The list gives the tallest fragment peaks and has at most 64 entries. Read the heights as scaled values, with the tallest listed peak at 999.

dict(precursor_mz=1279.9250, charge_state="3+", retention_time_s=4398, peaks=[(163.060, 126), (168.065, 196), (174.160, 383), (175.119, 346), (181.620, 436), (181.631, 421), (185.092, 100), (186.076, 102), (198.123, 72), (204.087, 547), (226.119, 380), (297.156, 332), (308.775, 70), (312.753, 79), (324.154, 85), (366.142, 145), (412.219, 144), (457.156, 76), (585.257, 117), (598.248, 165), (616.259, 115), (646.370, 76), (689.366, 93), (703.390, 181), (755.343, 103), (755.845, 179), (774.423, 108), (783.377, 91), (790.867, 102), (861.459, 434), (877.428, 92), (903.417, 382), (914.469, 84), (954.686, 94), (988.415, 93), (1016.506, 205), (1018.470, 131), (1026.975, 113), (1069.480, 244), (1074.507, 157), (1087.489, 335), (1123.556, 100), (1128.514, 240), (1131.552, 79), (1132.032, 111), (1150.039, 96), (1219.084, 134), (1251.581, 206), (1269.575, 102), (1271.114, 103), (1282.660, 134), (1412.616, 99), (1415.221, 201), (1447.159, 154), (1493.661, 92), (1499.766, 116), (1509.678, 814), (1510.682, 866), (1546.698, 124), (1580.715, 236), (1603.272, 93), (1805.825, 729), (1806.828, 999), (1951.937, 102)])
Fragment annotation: 175.119: y1; 646.370: y6; 703.390: y7; 774.423: y8; 861.459: y9; 1123.556: y11; 1412.616: y13; 1509.678: y14; 755.343: y14^2; 1580.715: y15; 790.867: y15^2; 1805.825: y17; 903.417: y17^2; 1510.682: y29^2; 616.259: b7-H2O; 1269.575: b14-H2O; 226.119: int. GAP; 297.156: int. PQA; 457.156: int. PEDD; 755.845: y14^2 isotope; 1806.828: y17 isotope
Likeliest peptide: ADTTTGSIAGAPEDDKSQSTVPQAPEC(+57.02)FDSAGPAGFVR
Confidence in the match: fairly high, 90%
Modified residues: carbamidomethylation on C27; Formula: C161H249N45O62S; Precursor mass error: +2.5 ppm; Matched intensity: 49%; Bonds covered: 11 of 37; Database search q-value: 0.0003; Measured neutral mass: 3836.753 Da; Residues the ladder does not order: A1-A9, G10-V21, P22-Q23, E26-C27, F28-D29, P33-V37

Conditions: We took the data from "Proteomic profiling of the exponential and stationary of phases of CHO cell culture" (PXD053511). organism=Cricetulus griseus. The sample: strain: CHO-K1GS (non-antibody producing); material: cell pellet; medium: CD FortiCHO with 4 mM L-glutamine; treatment: cycloheximide before harvest; dose: 100 µg/ml for 5 min; time: 96 h (exponential phase). Enzyme: trypsin. The instrument was Orbitrap Eclipse, and the fragmentation method was HCD.